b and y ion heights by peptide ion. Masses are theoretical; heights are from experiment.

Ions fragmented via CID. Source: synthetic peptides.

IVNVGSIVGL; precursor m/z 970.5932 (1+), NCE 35
288.192 1 y3
327.203 3 b3
401.276 1 y4
426.271 5 b4
483.293 4 b5
488.308 2 y5
545.329 5 y6
570.325 16 b6
644.398 7 y7
683.409 52 b7
758.441 19 y8
782.477 100 b8
839.499 45 b9
857.509 2 y9

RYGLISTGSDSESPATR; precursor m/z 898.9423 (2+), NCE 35
276.167 2 y2
320.172 1 b2
347.204 1 y3
377.193 1 b3
444.257 7 y4
468.251 1 b9++
475.215 3 y9++
490.277 5 b4
525.764 1 b10++
531.289 43 y5
554.249 1 y11++
569.280 2 b11++
603.361 5 b5
633.802 1 b12++
654.307 2 y13++
660.331 2 y6
677.318 2 b13++
690.393 4 b6
710.849 2 y14++
739.360 5 y15++
747.363 94 y7
761.363 10 b15++
791.441 5 b7
811.886 3 b16++
848.462 4 b8
862.390 8 y8
935.495 3 b9
949.422 2 y9
1006.444 3 y10
1050.521 100 b10
1107.491 4 y11
1137.553 10 b11
1194.523 6 y12
1266.596 35 b12
1307.607 4 y13
1353.628 13 b13
1420.691 1 y14
1450.681 1 b14
1477.713 3 y15
1521.718 3 b15
1622.766 7 b16
1640.776 4 y16

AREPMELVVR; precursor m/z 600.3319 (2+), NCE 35
175.119 18 y1
228.146 19 b2
274.187 8 y2
293.144 1 b5++
308.195 3 y5++
357.188 27 b3
373.256 22 y3
414.208 10 b7++
422.241 12 y7++
454.241 9 b4
463.742 9 b8++
486.340 82 y4
513.276 23 b9++
585.281 51 b5
615.382 13 y5
714.324 70 b6
746.423 12 y6
827.408 39 b7
843.476 100 y7
926.476 41 b8
972.518 71 y8
1025.545 55 b9

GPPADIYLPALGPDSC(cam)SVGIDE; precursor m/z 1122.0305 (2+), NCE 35
323.171 1 b4
433.193 1 y4
438.198 3 b5
532.261 1 y5
551.282 5 b6
619.293 1 y6
714.346 9 b7
779.324 1 y7
827.430 82 b8
866.356 1 y8
924.483 1 b9
981.383 1 y9
995.520 11 b10
1078.436 6 y10
1108.604 29 b11
1135.457 22 y11
1165.625 3 b12
1248.541 10 y12
1319.578 1 y13
1377.705 1 b14
1416.631 100 y14
1464.737 1 b15
1529.715 12 y15
1624.768 2 b16
1692.779 4 y16
1711.800 1 b17
1810.868 7 b18
1867.890 1 b19
1920.890 1 y18
1980.974 1 b20

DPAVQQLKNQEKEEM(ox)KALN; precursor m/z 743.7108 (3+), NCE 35
213.087 4 b2
223.142 1 y4++
246.145 6 y2
284.124 79 b3
317.182 4 y3
361.181 1 y6++
383.193 77 b4
425.702 7 y7++
440.748 2 b8++
445.277 10 y4
497.769 6 b9++
511.251 24 b5
554.271 10 y9++
561.799 19 b10++
592.312 20 y5
618.300 31 y10++
626.320 25 b11++
639.310 32 b6
675.322 23 y11++
690.367 96 b12++
721.355 30 y6
739.369 1 y12++
752.394 43 b7
754.889 16 b13++
795.911 27 y13++
819.410 56 b14++
850.398 75 y7
859.941 34 y14++
880.489 30 b8
892.928 57 b15++
923.970 100 y15++
956.975 64 b16++
973.504 73 y16++
978.492 16 y8
992.494 78 b17++
994.532 8 b9
1009.023 37 y17++
1049.036 32 b18++
1057.549 1 y18++
1107.535 5 y9
1122.590 6 b10
1235.594 1 y10
1251.633 18 b11
1349.637 2 y11
1379.728 2 b12
1477.732 1 y12
1590.816 1 y13